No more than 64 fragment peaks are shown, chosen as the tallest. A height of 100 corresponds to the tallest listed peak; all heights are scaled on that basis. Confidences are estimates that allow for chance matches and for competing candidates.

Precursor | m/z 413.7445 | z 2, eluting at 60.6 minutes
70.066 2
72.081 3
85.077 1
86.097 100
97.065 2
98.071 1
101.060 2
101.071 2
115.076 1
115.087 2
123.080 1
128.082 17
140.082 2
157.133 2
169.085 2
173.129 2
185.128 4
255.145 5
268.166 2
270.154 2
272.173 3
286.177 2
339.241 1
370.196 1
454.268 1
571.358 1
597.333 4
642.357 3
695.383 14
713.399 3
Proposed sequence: unassigned
Observed mass: 825.474 Da

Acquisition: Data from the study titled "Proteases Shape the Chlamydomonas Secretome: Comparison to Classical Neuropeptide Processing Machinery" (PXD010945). Sample source (organism): Chlamydomonas reinhardtii. Recorded for this sample: material: soluble secretome of mating gametes; extract: SDS-PAGE gel slice, tryptic digest. Protease for the digest: trypsin. Instrument for these spectra: Orbitrap Fusion.